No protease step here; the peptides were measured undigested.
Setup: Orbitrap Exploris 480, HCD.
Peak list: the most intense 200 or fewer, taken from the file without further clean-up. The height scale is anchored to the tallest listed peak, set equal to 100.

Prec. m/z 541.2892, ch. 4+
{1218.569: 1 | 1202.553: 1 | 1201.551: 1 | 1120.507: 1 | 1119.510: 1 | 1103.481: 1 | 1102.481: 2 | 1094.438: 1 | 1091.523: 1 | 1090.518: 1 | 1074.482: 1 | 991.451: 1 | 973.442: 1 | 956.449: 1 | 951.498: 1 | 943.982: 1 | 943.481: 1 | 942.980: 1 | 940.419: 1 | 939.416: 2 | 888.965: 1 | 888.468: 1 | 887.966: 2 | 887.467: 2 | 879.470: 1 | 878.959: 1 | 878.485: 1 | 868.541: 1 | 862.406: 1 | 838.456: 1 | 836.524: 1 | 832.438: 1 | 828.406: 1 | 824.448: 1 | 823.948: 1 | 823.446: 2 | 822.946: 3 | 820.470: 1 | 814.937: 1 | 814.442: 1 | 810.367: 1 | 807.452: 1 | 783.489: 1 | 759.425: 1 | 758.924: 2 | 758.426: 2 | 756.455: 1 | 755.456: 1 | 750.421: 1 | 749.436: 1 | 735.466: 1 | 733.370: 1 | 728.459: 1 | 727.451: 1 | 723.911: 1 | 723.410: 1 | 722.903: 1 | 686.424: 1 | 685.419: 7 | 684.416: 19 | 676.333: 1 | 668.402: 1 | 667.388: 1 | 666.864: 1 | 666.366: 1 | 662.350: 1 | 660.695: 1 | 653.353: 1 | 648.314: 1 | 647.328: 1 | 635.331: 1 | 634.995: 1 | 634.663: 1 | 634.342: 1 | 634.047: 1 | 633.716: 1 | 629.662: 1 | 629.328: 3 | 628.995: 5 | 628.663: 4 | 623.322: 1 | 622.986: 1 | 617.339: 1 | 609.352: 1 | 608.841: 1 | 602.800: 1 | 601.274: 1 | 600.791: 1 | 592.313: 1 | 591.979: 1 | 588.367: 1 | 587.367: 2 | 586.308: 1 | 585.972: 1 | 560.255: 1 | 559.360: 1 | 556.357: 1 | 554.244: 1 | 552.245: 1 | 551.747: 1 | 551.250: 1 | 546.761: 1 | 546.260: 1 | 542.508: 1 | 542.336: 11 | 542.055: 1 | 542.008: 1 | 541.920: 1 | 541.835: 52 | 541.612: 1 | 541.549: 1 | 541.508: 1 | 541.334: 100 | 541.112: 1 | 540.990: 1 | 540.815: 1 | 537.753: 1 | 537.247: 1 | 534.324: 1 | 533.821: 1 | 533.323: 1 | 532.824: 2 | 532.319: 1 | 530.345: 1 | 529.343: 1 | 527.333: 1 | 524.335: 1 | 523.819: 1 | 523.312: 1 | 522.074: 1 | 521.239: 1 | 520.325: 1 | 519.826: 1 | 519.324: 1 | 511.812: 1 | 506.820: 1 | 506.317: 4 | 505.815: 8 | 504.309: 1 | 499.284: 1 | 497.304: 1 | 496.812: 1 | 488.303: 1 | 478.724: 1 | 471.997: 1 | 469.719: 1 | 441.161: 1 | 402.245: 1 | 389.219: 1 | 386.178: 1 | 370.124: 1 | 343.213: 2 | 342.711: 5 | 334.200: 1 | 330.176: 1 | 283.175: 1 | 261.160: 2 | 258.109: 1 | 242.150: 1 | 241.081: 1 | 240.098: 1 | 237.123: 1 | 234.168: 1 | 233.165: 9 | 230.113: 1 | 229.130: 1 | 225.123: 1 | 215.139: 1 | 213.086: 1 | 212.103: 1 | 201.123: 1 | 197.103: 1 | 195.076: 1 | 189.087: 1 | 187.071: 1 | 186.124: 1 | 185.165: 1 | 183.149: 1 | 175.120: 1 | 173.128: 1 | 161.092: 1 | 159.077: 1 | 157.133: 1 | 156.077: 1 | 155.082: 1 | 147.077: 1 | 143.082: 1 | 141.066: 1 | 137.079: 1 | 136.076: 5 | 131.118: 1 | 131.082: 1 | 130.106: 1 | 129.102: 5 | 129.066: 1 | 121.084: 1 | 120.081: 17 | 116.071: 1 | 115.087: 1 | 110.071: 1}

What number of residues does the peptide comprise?
18 amino acid residues.

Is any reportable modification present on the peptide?
None to report.

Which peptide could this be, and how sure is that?
  FLQEEAIDRNYVPGKVRQ	99%

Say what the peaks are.
F immonium 120.081 | F immonium isotope 121.084 | y1-H2O 129.066 | Y immonium 136.076 | Y immonium isotope 137.079 | y1 147.077 | internal-PG 155.082 | internal-GK 186.124 | internal-QE-CO 230.113 | a2 233.165 | a2 isotope 234.168 | internal-QE-H2O 240.098 | internal-LQ 242.150 | internal-QE 258.109 | b2 261.160 | internal-PGK 283.175 | y6-NH3++ 334.200 | y6++ 342.711 | y6++ isotope 343.213 | internal-DRN 386.178 | b3 389.219 | y3 402.245 | y4 530.345 | y5 587.367 | y5 isotope 588.367 | y15+++ 591.979 | y15+++ isotope 592.313 | y10++ 608.841 | y16+++ 634.663 | y16+++ isotope 634.995 | y16+++ 2nd isotope 635.331 | y11++ 666.366 | y11++ isotope 666.864 | y6-NH3 667.388 | y6 684.416 | y6 isotope 685.419 | y6 2nd isotope 686.424 | y12++ 722.903 | y12++ isotope 723.410 | y12++ 2nd isotope 723.911 | y13++ 758.426 | y13++ isotope 758.924 | y13++ 2nd isotope 759.425 | y7 783.489 | y14-NH3++ 814.442 | y14-NH3++ isotope 814.937 | y14++ 822.946 | y14++ isotope 823.446 | y14++ 2nd isotope 823.948 | y14++ 3rd isotope 824.448 | y15-NH3++ 878.959 | y15++ 887.467 | y15++ isotope 887.966 | y15++ 2nd isotope 888.468 | y15++ 3rd isotope 888.965 | y16-NH3++ 942.980 | y16-NH3++ isotope 943.481 | y16-NH3++ 2nd isotope 943.982 | y16++ 951.498

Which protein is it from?
Sorting nexin-12 (SNX12, Q9UMY4, Homo sapiens), residues 145 to 162.

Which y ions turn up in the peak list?
y1, y3, y4, y5, y6, y7, y10, y11, y12, y13, y14, y15 and y16.